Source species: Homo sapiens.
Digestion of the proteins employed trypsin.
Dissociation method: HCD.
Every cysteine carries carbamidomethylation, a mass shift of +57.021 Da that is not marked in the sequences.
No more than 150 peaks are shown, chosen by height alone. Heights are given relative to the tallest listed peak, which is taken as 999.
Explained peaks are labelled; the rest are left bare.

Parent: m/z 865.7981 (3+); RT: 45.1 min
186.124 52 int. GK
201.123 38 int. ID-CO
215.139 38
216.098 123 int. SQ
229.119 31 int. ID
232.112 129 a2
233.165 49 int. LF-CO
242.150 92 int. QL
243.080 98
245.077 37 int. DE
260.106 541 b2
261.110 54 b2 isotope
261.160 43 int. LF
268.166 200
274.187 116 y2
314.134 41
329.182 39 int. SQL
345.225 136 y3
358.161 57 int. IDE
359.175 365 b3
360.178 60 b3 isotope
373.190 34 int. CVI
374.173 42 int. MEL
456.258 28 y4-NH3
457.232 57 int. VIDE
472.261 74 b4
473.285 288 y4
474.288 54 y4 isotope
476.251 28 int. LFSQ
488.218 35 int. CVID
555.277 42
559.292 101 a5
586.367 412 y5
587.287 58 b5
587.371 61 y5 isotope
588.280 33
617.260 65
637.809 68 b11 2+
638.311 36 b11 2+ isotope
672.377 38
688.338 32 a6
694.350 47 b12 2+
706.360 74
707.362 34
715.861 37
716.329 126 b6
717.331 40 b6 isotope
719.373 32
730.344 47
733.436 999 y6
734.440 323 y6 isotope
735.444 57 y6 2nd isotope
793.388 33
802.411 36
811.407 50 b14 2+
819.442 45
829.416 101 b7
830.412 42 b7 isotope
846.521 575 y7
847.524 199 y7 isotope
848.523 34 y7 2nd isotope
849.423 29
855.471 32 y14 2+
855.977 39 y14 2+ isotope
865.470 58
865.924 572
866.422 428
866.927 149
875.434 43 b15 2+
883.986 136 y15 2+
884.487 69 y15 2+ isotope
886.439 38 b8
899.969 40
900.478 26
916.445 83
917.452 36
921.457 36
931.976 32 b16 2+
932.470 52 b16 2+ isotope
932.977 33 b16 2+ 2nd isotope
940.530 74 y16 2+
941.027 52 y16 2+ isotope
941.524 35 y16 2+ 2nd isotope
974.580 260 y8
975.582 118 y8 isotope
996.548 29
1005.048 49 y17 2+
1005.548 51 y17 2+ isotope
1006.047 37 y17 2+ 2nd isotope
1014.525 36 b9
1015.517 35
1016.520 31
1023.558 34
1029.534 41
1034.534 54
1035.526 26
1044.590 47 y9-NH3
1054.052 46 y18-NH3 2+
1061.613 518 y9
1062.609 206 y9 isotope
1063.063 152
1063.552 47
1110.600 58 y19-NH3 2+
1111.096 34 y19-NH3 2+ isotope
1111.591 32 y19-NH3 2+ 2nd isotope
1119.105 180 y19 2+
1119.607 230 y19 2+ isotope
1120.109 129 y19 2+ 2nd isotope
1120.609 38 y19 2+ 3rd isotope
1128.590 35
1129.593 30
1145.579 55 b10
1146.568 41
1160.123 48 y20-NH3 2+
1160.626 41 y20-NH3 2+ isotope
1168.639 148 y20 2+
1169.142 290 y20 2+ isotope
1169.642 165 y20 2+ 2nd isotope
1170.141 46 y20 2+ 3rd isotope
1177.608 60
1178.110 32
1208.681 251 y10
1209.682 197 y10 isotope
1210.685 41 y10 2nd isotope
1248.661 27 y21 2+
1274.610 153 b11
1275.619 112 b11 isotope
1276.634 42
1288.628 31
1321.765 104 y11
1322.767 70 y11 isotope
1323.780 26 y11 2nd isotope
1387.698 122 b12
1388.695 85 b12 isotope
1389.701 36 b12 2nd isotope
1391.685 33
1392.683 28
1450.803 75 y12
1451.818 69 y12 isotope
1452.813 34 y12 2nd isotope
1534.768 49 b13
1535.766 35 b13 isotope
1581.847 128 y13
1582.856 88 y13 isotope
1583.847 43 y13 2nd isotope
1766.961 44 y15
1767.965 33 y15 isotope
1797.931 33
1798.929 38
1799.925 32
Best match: VCVIDEIGKMELFSQLFIQAVR - near certain
Modifications: only the fixed ones; Error: +4.8 ppm; Share of listed intensity explained: 78%; Source protein: Cancer-related nucleoside-triphosphatase (NTPCR, Q9BSD7); Protein positions: 109-130; Species: Homo sapiens